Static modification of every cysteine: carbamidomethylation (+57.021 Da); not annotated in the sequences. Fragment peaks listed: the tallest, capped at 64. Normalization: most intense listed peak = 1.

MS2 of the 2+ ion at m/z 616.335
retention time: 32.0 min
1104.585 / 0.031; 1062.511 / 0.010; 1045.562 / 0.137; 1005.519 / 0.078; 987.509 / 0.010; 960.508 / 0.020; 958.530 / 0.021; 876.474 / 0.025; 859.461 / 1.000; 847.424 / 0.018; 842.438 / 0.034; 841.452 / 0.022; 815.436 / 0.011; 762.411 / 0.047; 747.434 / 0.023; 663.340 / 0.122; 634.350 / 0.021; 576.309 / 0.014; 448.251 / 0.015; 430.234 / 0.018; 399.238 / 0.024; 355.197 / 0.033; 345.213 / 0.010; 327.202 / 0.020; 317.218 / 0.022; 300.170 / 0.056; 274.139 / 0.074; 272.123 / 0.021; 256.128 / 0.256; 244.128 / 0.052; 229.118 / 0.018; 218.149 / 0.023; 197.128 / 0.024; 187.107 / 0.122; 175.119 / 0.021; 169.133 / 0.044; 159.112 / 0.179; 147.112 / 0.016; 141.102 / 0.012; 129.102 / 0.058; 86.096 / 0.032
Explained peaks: 175.12 = y1, 448.25 = y4, 576.31 = y5, 663.34 = y6, 762.41 = y7, 859.46 = y8, 430.23 = y8++, 958.53 = y9, 1045.56 = y10, 187.11 = b2, 274.14 = b3, 841.45 = y8-H2O, 842.44 = y8-NH3, 256.13 = b3-H2O, 355.20 = b4-H2O, 159.11 = a2, 169.13 = internal VP-CO, 197.13 = internal VP
Suggested sequence: SVSVPVSQATTR
ID confidence: secure, 99%
Modifications: none | Share of listed intensity explained: 78% | Bonds covered: 8 of 11 | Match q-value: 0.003 | Protein match: Cytochrome c oxidase assembly protein COX15-like protein (A0A5K4FC44) | Organism: Schistosoma mansoni | Observed mass: 1230.655 Da | Order not fixed by the main ion series: S1-V2, A9-T11

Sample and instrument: Organism of origin: Schistosoma mansoni. Conditions of this sample: material: esophageal fragment of adult worm; time: adult, 45 days after mouse infection. Proteins were cut into peptides with trypsin. Analysis was carried out on Q Exactive HF.